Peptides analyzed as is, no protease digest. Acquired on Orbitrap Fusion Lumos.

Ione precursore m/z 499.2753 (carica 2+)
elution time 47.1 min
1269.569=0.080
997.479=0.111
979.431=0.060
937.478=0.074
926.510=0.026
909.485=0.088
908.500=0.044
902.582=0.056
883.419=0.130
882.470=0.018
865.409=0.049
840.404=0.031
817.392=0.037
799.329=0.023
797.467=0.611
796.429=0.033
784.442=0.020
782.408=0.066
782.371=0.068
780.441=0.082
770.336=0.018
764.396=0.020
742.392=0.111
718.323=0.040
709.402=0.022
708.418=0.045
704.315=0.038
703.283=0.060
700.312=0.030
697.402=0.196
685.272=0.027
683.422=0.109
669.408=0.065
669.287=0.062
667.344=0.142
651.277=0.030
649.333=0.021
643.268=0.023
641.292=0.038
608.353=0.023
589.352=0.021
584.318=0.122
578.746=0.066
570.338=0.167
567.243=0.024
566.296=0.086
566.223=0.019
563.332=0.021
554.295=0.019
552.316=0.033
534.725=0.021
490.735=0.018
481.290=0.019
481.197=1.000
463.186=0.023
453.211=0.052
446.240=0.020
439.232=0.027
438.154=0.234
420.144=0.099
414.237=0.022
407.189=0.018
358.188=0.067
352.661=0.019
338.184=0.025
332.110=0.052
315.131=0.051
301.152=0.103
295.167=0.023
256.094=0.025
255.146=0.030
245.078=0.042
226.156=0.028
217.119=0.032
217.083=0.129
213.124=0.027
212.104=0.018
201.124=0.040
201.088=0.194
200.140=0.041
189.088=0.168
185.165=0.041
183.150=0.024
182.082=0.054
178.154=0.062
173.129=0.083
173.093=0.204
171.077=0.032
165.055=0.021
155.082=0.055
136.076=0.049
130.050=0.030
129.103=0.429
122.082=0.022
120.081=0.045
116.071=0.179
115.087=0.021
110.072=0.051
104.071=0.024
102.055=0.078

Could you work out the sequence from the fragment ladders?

The uncharged mass of the precursor at m/z 499.2753 (2+) is 996.536 Da.

y ions, from the C-terminus, starting at water plus a proton (19.018):
y? 301.152: +282.134 = a gap, not read here
y? 414.237: +113.085 = L/I
y? 570.338: +156.101 = R
y? 683.422: +113.084 = L/I
y? 797.467: +114.045 = N
y? 926.510: +129.043 = E
From the final y ion to the full peptide (MH+): 71.03 = A

Take a proton (1.007) as the start and read the b series from the N-terminus:
b2 201.088: +200.081 = a gap that may be A + E, or C + P (this step gives no order)
b3 315.131: +114.043 = N
b5 584.318: +269.187 = a gap that may be L/I + R (this step gives no order)
b6 697.402: +113.084 = L/I
b8 908.500: +211.098 = a gap that may be N + P (this step gives no order)
Taking water and the last b ion from MH+ leaves 71.03 = A

That gives AENLRL[211.098]A; these steps do not settle the rest. I and L are not distinguished.

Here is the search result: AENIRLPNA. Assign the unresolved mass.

PN accounts for the 211.098 gap (calc. 211.096).
Total: 996.535 Da calculated, 996.536 Da from the precursor.

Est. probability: 0.99
Annotated peaks: immonium E 102.06, a2 173.09, b2 201.09, y3 301.15, b3 315.13, y4 414.24, b8-NH3²⁺ 446.24, int(RLPN) 481.29, y5 570.34, b5 584.32, a6 669.41, y6 683.42, b6 697.40, y7-NH3 780.44, y7 797.47, b8 908.50, y8-NH3 909.49, y8 926.51
Further peaks fit a co-eluting peptide: SEDISHITP/2 at m/z 499.74, with y1 116.07, b2 217.08, y2 217.12, b3 332.11, y5 554.30, b6 669.29, b7 782.37, y7 782.41, b8 883.42